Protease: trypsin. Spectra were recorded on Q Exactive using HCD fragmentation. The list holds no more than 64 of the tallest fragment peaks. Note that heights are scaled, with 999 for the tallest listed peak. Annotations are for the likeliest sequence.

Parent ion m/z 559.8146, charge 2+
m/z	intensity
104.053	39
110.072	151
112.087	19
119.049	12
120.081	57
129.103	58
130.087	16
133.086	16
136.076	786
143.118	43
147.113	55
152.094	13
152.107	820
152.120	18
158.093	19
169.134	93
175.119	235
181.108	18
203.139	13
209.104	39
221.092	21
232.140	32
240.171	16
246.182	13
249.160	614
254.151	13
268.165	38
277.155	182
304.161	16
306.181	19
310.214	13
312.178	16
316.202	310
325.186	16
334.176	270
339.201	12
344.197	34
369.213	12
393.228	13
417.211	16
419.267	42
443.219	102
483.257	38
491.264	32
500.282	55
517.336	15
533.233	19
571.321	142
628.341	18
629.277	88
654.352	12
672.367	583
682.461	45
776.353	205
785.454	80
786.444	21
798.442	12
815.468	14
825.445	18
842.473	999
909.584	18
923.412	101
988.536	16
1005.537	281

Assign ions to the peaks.
| m/z | ion |
|---|---|
| 112.087 | imm. R-NH3 |
| 136.076 | imm. Y |
| 158.093 | y1-NH3 |
| 175.119 | y1 |
| 221.092 | internal YG |
| 240.171 | internal AK(+68.03)-CO |
| 249.160 | a2 |
| 268.165 | internal AK(+68.03) |
| 277.155 | b2 |
| 304.161 | y2 |
| 306.181 | a3 |
| 334.176 | b3 |
| 369.213 | internal TAK(+68.03) |
| 393.228 | y6++ |
| 483.257 | y3-NH3 |
| 500.282 | y3 |
| 571.321 | y4 |
| 654.352 | y5-H2O |
| 672.367 | y5 |
| 785.454 | y6 |
| 798.442 | b7-NH3 |
| 815.468 | b7 |
| 825.445 | y7-NH3 |
| 842.473 | y7 |
| 1005.537 | y8 |

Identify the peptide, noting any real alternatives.
- IYGITAK(+68.03)ER 99%

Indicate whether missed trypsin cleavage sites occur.
There are none.

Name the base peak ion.
m/z 842.473: y7, the last 7 residues (GITAKER), charge 1+.

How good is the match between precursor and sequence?
Theoretical m/z = 559.8139, thus error = +1.3 ppm.

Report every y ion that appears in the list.
y1, y2, y3, y4, y5, y6, y7 and y8.